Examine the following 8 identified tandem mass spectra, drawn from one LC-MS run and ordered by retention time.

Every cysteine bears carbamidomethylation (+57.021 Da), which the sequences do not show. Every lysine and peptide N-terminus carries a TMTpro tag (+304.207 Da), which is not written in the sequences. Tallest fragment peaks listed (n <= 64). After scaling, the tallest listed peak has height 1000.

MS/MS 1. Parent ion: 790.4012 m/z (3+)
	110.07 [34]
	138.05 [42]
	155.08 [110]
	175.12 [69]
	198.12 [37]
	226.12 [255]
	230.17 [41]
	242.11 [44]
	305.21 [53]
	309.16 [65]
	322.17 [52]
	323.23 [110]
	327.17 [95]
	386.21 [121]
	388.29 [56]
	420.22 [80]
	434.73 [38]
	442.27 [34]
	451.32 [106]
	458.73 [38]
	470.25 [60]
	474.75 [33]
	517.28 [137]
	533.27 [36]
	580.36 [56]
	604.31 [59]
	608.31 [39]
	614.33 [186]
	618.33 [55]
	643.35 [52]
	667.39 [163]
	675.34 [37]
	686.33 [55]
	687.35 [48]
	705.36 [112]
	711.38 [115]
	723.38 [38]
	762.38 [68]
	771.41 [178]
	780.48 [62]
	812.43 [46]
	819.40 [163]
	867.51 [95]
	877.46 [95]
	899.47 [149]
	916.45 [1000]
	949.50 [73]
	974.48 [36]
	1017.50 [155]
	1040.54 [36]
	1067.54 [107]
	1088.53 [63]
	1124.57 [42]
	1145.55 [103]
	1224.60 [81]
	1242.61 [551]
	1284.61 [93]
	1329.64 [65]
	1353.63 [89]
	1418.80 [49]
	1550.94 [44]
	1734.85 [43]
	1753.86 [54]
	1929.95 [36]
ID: HSNQPAETDSMSLSEK [firm]
Modified residues: only the fixed ones
Chemical formula: C86[13C]14H163N23[15N]4O36S
Bond coverage: 12 of 15
Peak assignments:
y1 +K 451.32
y2 +E 580.36
y3 +S 667.39
y4 +L 780.48
y5 +S 867.51
b1 +H 442.27
b3 +SN 643.35
b4 +Q 771.41
b4++ 386.21
b5++ +P 434.73
b6++ +A 470.25
b9 +ETD 1284.61
b10++ +S 686.33
b10-H2O 1353.63
immonium H 110.07
whole tag 305.21

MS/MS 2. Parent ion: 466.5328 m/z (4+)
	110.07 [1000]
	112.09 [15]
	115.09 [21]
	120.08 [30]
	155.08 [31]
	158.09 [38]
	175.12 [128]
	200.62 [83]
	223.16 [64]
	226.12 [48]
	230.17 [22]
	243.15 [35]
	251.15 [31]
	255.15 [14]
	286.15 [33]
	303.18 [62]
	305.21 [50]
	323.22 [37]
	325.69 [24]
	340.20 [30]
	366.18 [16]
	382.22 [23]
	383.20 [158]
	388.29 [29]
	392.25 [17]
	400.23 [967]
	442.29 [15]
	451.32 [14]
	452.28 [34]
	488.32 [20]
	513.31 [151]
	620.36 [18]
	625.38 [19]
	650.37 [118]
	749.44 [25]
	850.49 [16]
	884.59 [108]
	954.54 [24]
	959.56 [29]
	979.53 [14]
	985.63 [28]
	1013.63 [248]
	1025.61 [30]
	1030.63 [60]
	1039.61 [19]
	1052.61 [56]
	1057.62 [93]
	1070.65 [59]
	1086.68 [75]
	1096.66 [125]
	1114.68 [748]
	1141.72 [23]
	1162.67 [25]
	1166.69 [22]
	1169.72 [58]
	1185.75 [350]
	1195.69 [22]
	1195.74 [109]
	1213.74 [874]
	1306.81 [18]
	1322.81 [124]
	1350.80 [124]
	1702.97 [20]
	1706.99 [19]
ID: FKETVHIPGAR [firm]
Modified residues: only the fixed ones
Chemical formula: C73[13C]14H141N19[15N]4O21
Bond coverage: 9 of 10
Taxon: Rattus norvegicus
Peak assignments:
y1 +R 175.12
y3 +GA 303.18
y4 +P 400.23
y4++ 200.62
y5 +I 513.31
y6 +H 650.37
y6++ 325.69
y7 +V 749.44
y8 +T 850.49
y9 +E 979.53
b1 +F 452.28
b2 +K 884.59
b3 +E 1013.63
b4 +T 1114.68
b5 +V 1213.74
b6 +H 1350.80
y1-NH3 158.09
y3-NH3 286.15
y4-H2O 382.22
y4-NH3 383.20
b4-H2O 1096.66
b5-H2O 1195.74
a3 985.63
a4 1086.68
a5 1185.75
a6 1322.81
int PG 155.08
int HI-CO 223.16
int PGA 226.12
int HI 251.15
immonium H 110.07
immonium R-NH3 112.09
immonium F 120.08
whole tag 305.21

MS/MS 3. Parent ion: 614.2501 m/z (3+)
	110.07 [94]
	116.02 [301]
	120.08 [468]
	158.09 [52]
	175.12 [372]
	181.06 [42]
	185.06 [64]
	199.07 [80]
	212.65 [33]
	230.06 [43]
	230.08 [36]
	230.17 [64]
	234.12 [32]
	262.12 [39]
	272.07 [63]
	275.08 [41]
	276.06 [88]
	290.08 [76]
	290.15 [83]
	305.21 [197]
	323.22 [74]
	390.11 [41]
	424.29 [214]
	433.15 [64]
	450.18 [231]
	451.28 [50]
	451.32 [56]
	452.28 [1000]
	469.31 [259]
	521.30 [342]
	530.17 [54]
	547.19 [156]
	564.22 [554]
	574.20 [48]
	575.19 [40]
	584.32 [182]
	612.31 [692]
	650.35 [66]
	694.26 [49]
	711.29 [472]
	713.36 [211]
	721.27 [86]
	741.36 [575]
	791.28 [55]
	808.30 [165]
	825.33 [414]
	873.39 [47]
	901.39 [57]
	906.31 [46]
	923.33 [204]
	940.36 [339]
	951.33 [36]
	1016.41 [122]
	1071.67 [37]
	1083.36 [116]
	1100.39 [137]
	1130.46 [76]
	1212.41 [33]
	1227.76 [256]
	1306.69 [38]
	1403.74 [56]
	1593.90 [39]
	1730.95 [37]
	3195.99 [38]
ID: FCECDNFNCDR [firm]
Modified residues: only the fixed ones
Chemical formula: C68[13C]7H110N20[15N]2O26S3
Bond coverage: 10 of 10
Taxon: Rattus norvegicus
Peak assignments:
y1 +R 175.12
y2 +D 290.15
y3 +C 450.18
y4 +N 564.22
y5 +F 711.29
y6 +N 825.33
y7 +D 940.36
y8 +C 1100.39
b1 +F 452.28
b2 +C 612.31
b3 +E 741.36
b4 +C 901.39
b5 +D 1016.41
b6 +N 1130.46
y1-NH3 158.09
y3-NH3 433.15
y4-NH3 547.19
y5-NH3 694.26
y6-NH3 808.30
y7-NH3 923.33
y8-NH3 1083.36
y9-NH3 1212.41
a1 424.29
a2 584.32
a3 713.36
a4 873.39
int DN 230.08
int NF-CO 234.12
int NF 262.12
int CE-H2O 272.07
int NC 275.08
int CD 276.06
int CE 290.08
int CDN 390.11
immonium F 120.08
whole tag 305.21

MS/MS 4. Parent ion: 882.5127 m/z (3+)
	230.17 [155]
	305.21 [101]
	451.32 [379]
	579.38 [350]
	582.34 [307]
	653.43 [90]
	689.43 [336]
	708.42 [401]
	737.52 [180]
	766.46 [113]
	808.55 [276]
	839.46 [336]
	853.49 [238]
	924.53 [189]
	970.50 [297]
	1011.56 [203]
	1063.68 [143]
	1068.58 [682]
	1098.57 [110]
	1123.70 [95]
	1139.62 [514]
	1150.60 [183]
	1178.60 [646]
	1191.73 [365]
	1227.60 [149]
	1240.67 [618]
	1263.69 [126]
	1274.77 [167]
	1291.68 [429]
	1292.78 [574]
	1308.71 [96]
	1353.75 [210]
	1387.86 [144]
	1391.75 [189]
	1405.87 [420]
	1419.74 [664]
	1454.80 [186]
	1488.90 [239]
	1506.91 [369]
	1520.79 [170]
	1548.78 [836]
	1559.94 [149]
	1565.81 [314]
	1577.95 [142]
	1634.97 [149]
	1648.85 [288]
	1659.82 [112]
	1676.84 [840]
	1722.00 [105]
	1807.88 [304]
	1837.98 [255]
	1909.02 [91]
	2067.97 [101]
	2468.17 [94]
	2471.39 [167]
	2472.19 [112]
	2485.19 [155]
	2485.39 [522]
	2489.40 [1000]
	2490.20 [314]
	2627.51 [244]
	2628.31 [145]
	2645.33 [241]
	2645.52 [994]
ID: KAPGTQTLTAGSASALPGVGPR [firm]
Modified residues: only the fixed ones
Chemical formula: C103[13C]14H199N29[15N]4O35
Bond coverage: 13 of 21
Taxon: Rattus norvegicus
Peak assignments:
y6 582.34
y8 +AL 766.46
y9 +S 853.49
y10 +A 924.53
y11 +S 1011.56
y12 +G 1068.58
y13 +A 1139.62
y14 +T 1240.67
y15 +L 1353.75
y16 +T 1454.80
y20 1837.98
y21 +A 1909.02
b1 +K 737.52
b2 +A 808.55
b5 +PGT 1063.68
b6 +Q 1191.73
b7 +T 1292.78
b8 +L 1405.87
b9 +T 1506.91
b10 +A 1577.95
b11 +G 1634.97
b12 +S 1722.00
b7-H2O 1274.77
b8-H2O 1387.86
b9-H2O 1488.90
b10-H2O 1559.94
p 2645.52
whole tag 305.21
Probable second peptide in the scan: RLDGESSELQEQMMEQK, 3+, precursor 882.78. Ions: y1 451.32, y2 579.38, b3 689.43, y3 708.42, y4 839.46, y5 970.50, y6 1098.57, b8 1178.60, y7 1227.60, b9 1291.68, b10 1419.74, b11 1548.78, b12 1676.84, b13 1807.88, b15 2067.97

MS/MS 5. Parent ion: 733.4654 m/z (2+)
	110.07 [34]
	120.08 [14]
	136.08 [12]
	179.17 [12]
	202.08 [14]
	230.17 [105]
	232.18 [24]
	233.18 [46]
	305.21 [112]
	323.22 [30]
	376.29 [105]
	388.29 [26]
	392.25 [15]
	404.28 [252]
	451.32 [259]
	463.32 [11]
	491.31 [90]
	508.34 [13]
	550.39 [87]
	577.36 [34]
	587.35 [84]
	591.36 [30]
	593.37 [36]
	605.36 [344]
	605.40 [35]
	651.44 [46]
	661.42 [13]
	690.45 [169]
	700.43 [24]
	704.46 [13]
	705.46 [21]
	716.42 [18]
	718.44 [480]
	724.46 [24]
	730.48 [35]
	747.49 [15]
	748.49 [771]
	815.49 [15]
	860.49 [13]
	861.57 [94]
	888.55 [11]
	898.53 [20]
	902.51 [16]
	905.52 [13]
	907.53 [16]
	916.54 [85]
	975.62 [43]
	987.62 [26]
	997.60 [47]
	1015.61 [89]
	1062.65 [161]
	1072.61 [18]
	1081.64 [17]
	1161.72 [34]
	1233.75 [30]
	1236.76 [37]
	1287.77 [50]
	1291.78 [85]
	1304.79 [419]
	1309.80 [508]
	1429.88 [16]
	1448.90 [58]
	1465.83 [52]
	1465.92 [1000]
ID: VSNLPTVK [firm]
Modified residues: only the fixed ones
Chemical formula: C54[13C]14H118N12[15N]4O18
Bond coverage: 7 of 7
Peak assignments:
y1 +K 451.32
y2 +V 550.39
y3 +T 651.44
y4 +P 748.49
y5 +L 861.57
y6 +N 975.62
y7 +S 1062.65
b1 +V 404.28
b2 +S 491.31
b3 +N 605.36
b4 +L 718.44
b5 +P 815.49
b6 +T 916.54
b7 +V 1015.61
y4-H2O 730.48
b3-H2O 587.35
b4-H2O 700.43
b6-H2O 898.53
b7-H2O 997.60
a1 376.29
a2 463.32
a3 577.36
a4 690.45
a6 888.55
a7 987.62
p-H2O++ 724.46
p 1465.92
int SN 202.08
whole tag 305.21

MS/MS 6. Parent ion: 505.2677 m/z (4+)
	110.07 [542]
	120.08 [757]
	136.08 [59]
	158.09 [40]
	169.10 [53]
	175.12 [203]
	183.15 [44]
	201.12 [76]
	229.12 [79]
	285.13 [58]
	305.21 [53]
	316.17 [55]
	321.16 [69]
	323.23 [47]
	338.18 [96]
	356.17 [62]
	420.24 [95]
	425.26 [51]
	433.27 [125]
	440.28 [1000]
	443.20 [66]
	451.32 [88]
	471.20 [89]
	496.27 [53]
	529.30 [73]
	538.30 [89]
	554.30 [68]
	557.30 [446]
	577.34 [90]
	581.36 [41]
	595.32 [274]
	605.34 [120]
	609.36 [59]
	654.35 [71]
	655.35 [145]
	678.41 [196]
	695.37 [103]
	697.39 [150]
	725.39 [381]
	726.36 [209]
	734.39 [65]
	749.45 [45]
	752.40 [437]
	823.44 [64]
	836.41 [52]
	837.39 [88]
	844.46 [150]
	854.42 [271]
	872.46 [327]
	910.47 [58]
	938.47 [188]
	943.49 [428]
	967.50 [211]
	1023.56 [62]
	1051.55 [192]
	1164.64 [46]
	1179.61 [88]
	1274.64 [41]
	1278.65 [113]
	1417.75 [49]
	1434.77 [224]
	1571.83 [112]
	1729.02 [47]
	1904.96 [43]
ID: IDAFHYIQMGTVYR [firm]
Modified residues: only the fixed ones
Chemical formula: C87[13C]7H141N21[15N]2O24S
Bond coverage: 7 of 13
Taxon: Rattus norvegicus
Peak assignments:
y1 +R 175.12
y2 +Y 338.18
y4 +TV 538.30
y5 +G 595.32
y6 +M 726.36
y7 +Q 854.42
y8 +I 967.50
b6 1051.55
b7 +I 1164.64
y1-NH3 158.09
y2-NH3 321.16
y7-H2O 836.41
y7-NH3 837.39
a6 1023.56
int AFH 356.17
int DAFH 471.20
immonium H 110.07
immonium F 120.08
immonium Y 136.08
whole tag 305.21

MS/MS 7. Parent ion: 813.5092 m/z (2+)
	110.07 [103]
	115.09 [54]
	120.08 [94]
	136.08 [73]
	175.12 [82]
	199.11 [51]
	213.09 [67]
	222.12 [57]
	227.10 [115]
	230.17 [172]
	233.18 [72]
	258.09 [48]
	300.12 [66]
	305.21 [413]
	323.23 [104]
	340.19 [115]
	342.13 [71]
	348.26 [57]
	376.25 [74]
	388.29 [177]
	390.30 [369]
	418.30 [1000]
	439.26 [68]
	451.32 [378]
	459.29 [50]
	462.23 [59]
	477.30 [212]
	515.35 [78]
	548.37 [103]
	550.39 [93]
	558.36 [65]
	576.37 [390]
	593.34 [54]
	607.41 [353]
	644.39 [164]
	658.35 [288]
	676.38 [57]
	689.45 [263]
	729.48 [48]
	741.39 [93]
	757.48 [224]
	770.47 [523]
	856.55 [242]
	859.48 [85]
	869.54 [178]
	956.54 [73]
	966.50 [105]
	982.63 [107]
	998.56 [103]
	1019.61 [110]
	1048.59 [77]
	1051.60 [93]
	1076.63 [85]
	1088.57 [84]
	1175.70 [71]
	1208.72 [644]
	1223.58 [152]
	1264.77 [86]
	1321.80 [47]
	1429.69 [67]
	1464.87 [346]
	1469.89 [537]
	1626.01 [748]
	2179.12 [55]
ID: LPELVYGVK [firm]
Modified residues: only the fixed ones
Chemical formula: C65[13C]14H130N12[15N]4O19
Bond coverage: 8 of 8
Taxon: Rattus norvegicus
Peak assignments:
y1 +K 451.32
y2 +V 550.39
y3 +G 607.41
y4 +Y 770.47
y5 +V 869.54
y6 +L 982.63
y8 +PE 1208.72
b1 +L 418.30
b2 +P 515.35
b3 +E 644.39
b4 +L 757.48
b5 +V 856.55
b6 +Y 1019.61
b7 +G 1076.63
b8 +V 1175.70
a1 390.30
a4 729.48
p 1626.01
int PE-CO 199.11
int PE 227.10
int PEL 340.19
int PELV 439.26
immonium Y 136.08
whole tag 305.21

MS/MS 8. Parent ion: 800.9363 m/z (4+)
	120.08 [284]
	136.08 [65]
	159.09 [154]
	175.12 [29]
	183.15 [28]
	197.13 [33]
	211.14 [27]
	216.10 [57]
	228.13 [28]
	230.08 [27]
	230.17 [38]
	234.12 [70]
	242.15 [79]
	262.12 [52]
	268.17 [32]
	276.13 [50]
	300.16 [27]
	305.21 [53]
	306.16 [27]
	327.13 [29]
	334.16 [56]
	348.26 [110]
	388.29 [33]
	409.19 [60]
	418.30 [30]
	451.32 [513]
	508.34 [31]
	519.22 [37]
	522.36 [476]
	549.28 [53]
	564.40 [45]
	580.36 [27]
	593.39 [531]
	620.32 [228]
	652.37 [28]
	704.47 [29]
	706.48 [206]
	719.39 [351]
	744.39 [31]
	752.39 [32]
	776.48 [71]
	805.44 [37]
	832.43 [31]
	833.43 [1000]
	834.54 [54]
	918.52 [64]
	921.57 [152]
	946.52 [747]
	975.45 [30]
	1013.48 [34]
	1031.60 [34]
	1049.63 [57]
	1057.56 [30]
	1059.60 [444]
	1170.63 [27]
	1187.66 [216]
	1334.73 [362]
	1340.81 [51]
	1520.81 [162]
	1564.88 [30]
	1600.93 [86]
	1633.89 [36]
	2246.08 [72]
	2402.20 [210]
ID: EDAVNILQFWLAADNFQSQLAAK [firm]
Modified residues: only the fixed ones
Chemical formula: C134[13C]14H228N32[15N]4O42
Bond coverage: 17 of 22
Peak assignments:
y1 +K 451.32
y2 +A 522.36
y3 +A 593.39
y4 +L 706.48
y5 +Q 834.54
y6 +S 921.57
y7 +Q 1049.63
b2 +ED 549.28
b3 +A 620.32
b4 +V 719.39
b5 +N 833.43
b6 +I 946.52
b7 +L 1059.60
b8 +Q 1187.66
b9 +F 1334.73
b10 +W 1520.81
b11 +L 1633.89
b8-NH3 1170.63
a5 805.44
a6 918.52
a7 1031.60
int QS 216.10
int NI 228.13
int DN 230.08
int NF-CO 234.12
int LQ 242.15
int NF 262.12
int QF 276.13
int FW-CO 306.16
int FW 334.16
immonium F 120.08
immonium W 159.09
whole tag 305.21

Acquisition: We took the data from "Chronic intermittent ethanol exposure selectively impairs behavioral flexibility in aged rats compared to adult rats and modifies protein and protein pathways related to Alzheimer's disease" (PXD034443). Origin (species): Rattus norvegicus. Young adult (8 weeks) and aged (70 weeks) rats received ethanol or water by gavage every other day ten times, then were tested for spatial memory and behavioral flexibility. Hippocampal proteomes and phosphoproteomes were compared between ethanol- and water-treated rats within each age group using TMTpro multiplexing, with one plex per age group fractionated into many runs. Conditions of this sample: material: hippocampus; time: young adult (8 weeks old at start); tmt mix: ethanol gavage and water gavage rats; fraction: 15. The enzyme used for digestion was trypsin. Instrument: Q Exactive HF.